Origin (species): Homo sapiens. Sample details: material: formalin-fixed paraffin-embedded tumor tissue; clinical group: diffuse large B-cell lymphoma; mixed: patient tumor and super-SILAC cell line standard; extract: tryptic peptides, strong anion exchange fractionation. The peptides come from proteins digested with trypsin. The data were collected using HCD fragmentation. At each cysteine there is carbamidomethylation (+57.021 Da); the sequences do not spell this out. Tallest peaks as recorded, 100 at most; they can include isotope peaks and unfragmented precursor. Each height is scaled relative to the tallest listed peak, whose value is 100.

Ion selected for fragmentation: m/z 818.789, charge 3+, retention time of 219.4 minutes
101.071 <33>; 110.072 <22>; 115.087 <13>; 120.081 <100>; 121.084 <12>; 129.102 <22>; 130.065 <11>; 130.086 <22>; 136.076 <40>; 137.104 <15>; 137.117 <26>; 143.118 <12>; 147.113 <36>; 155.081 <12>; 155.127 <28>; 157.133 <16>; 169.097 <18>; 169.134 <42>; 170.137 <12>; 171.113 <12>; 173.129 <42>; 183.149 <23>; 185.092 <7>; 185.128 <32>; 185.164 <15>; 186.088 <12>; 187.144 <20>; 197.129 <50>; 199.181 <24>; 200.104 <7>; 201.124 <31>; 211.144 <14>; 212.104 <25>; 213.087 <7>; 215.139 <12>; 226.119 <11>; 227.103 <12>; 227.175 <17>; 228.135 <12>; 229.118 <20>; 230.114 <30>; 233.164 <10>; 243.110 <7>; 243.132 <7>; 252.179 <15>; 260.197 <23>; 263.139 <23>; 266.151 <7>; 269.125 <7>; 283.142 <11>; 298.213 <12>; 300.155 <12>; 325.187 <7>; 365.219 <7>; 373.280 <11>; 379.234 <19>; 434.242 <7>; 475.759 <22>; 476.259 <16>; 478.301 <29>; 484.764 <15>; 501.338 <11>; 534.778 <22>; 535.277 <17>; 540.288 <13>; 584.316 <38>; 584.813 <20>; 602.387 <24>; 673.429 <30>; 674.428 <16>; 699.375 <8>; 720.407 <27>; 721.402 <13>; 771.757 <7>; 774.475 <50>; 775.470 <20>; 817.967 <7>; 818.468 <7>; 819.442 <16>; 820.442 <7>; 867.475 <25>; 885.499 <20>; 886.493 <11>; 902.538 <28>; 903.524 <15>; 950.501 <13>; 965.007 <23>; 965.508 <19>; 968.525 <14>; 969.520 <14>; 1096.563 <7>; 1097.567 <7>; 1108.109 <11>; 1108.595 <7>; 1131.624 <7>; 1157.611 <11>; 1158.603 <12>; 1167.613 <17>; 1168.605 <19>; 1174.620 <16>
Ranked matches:
  VPPAINQFTQALDR[+0.9840]QTATQLLK - 0.99
PTMs: citrullination on R14; Monoisotopic mass: 2453.3278 Da; Cleavages seen: 16 of 21; Protein: Large ribosomal subunit protein eL8 (RPL7A, P62424); Observed mass: 2453.345 Da
Assignments:
120.081	imm(F)
197.129	b2
774.475	y7
169.134	a2
147.113	y1
101.071	imm(Q)
673.429	y6
478.301	b5
902.538	y8
720.407	b7
867.475	b8
602.387	y5
260.197	y2
129.102	y1-18
130.086	y1-17
885.499	y8-17
187.144	y3(2+)
379.234	y7-17(2+)
1167.613	b11
674.428	y6+i
968.525	b9
969.520	b9+i
950.501	b9-18
300.155	internal ALD
121.084	imm(F)+i
170.137	a2+i
1157.611	y10-17
373.280	y3
501.338	y4
266.151	internal PPA
365.219	b4
1096.563	b10
1097.567	b10+i